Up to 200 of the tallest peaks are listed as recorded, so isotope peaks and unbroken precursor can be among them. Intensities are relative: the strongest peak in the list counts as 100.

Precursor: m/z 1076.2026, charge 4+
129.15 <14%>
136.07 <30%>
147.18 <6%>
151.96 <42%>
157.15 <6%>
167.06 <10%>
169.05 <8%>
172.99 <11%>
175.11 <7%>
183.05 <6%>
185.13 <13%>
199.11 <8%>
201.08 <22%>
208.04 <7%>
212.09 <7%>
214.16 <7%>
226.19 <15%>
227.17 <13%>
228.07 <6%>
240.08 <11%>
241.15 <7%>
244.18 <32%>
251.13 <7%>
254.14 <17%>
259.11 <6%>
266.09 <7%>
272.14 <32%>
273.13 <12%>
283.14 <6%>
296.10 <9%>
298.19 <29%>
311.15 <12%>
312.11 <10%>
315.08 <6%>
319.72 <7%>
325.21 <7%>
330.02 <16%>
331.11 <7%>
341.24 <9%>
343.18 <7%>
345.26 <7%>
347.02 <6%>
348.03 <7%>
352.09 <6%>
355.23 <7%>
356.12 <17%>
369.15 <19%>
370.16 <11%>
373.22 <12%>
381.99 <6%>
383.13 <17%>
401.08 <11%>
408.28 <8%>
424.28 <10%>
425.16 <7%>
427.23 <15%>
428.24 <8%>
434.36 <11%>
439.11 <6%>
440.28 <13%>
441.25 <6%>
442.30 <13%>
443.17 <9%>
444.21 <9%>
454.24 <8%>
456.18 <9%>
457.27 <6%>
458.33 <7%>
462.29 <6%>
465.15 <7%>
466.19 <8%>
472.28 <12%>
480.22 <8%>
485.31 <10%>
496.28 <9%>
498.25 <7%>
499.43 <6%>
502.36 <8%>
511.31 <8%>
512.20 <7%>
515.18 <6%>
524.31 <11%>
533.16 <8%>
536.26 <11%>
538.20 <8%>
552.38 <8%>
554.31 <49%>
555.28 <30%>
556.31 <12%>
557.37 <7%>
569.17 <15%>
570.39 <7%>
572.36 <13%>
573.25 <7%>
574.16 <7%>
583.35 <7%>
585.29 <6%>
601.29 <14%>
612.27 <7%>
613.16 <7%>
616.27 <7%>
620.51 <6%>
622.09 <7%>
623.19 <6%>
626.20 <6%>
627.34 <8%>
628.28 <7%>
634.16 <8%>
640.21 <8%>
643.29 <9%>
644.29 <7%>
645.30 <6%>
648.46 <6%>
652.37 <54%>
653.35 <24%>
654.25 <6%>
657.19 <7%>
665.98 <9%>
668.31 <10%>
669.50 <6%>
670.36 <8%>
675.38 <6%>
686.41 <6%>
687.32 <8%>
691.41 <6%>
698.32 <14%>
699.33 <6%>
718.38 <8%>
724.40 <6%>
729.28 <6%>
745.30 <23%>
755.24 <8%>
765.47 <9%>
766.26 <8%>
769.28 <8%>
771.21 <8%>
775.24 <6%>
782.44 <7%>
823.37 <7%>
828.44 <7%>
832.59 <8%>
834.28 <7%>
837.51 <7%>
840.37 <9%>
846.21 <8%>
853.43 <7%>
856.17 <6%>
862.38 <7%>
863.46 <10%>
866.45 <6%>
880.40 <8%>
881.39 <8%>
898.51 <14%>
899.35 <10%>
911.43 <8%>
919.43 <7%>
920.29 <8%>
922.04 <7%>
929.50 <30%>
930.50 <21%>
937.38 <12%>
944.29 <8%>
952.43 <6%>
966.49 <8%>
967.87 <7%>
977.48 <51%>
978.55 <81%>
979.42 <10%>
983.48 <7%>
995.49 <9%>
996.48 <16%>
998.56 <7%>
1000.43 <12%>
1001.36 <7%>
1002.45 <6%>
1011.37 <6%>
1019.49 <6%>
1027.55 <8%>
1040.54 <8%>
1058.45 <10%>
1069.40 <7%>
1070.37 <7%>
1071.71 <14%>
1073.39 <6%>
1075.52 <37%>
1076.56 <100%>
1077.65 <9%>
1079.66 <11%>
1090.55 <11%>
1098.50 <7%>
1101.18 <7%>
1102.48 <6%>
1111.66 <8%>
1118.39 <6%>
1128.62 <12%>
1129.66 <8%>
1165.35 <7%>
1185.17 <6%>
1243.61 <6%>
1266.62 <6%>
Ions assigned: no ion series assigned
Candidate sequences: not identified
Neutral mass: 4300.781 Da

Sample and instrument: The sample was taken from Mus musculus. What were the spectra measured on? Orbitrap Fusion Lumos. Fragment tolerance: 0.5 m/z.